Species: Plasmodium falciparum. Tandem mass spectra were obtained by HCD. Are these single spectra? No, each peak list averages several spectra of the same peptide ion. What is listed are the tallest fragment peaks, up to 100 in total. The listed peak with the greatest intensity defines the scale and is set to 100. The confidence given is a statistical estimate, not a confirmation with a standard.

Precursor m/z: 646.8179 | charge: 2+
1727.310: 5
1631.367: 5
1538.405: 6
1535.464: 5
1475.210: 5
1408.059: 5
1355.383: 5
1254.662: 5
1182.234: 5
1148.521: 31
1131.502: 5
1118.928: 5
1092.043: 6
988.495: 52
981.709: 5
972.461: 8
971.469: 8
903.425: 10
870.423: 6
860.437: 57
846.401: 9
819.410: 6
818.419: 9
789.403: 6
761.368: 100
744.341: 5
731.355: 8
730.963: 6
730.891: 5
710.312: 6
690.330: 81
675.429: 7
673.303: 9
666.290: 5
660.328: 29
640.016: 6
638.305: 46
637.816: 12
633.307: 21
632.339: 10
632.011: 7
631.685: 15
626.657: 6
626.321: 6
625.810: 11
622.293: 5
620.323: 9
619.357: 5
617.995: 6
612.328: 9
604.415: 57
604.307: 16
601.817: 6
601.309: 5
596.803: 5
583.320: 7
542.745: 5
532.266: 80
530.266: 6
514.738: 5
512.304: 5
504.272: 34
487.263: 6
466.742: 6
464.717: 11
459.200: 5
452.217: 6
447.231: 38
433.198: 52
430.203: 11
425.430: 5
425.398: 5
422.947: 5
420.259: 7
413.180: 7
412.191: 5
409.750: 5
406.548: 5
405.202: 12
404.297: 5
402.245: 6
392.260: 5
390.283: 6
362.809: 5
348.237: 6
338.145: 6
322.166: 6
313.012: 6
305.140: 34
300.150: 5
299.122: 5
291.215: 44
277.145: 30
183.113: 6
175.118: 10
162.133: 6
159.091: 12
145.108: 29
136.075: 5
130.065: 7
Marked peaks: 175.12 [y1 +R] | 447.23 [y4 +GSQ] | 633.31 [y5 +W] | 690.33 [y6 +G] | 761.37 [y7 +A] | 860.44 [y8 +V] | 988.50 [y9 +Q] | 305.14 [b1 +[iTRAQ4plex]-C[Carbamidomethyl]] | 433.20 [b2 +Q] | 532.27 [b3 +V] | 660.33 [b5 +AG] | 846.40 [b6 +W] | 903.43 [b7 +G] | 430.20 [y4-NH3] | 673.30 [y6-NH3] | 744.34 [y7-NH3] | 971.47 [y9-NH3] | 277.15 [a1] | 405.20 [a2] | 504.27 [a3] | 632.34 [a5] | 818.42 [a6] | 637.82 [prec-H2O 2+] | 638.31 [prec-NH3 2+] | 459.20 [internal WGSQ] | 159.09 [imm(W)] | 145.11 [whole tag] | 819.41 [a6 isotope] | 972.46 [y9-NH3 isotope]
Proposed peptide: [iTRAQ4plex]-C[Carbamidomethyl]QVAGWGSQR [0.99]
PTMs: an iTRAQ 4-plex tag on the N-terminus and carbamidomethylation on C1; Formula: C51[13C]3H85N18[15N]O16S; Intensity explained: 60%; Bond coverage: 8 of 9